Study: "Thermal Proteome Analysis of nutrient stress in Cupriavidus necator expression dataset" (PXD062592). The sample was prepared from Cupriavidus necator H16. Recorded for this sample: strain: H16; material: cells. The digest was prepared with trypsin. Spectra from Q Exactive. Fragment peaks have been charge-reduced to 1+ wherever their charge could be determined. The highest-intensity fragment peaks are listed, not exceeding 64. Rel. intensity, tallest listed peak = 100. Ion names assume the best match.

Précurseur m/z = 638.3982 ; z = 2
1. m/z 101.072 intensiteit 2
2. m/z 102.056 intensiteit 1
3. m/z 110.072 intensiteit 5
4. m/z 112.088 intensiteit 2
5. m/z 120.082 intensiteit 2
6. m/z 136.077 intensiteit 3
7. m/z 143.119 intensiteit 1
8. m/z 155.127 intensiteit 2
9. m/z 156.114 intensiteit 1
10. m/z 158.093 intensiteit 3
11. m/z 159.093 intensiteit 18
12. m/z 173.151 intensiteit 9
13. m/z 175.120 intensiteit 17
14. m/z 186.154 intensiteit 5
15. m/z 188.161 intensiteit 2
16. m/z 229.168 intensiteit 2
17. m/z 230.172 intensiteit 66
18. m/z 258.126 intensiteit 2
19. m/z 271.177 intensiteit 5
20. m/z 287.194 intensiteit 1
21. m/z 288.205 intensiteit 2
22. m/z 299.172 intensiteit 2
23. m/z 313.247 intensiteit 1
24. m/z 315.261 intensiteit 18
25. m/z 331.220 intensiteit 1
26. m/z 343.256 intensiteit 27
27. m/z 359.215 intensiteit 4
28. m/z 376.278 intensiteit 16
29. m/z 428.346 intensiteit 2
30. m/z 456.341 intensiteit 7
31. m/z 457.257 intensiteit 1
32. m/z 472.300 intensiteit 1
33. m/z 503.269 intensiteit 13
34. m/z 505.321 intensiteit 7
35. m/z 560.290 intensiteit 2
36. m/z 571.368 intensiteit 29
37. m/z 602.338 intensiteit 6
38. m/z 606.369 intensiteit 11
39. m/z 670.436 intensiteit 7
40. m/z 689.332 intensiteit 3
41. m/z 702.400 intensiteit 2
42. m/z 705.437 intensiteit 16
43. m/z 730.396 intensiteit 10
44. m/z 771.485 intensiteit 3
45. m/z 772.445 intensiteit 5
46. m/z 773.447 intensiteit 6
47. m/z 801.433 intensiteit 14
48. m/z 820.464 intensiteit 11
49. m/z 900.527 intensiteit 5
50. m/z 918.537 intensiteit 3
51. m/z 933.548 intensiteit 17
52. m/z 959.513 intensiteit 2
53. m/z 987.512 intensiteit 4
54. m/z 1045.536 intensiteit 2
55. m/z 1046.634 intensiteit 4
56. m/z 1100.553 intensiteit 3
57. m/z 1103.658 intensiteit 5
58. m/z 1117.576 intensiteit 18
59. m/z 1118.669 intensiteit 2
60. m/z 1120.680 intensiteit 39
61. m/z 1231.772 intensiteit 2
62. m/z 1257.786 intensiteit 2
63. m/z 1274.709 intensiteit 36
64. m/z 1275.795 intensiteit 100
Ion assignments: {"102.056": "immonium E", "230.172": "intact tag", "315.261": "a1", "343.256": "b1", "376.278": "y1", "428.346": "a2", "456.341": "b2", "505.321": "y2", "571.368": "b3", "606.369": "y3", "670.436": "b4", "705.437": "y4", "771.485": "b5", "820.464": "y5", "900.527": "b6", "933.548": "y6", "1275.795": "precursor"}
What it could be:
#1 (tmt)-IIDVTEK(tmt) (confidence 0.99)
Modifications: a TMT 6/10/11-plex tag on the N-terminus and a TMT 6/10/11-plex tag on K7 | Precursor mass error: -2.6 ppm | Intensity explained: 55% | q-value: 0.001 | Protein's organism: Cupriavidus necator | Observed mass: 1274.782 Da | Residues whose order the peaks leave open: none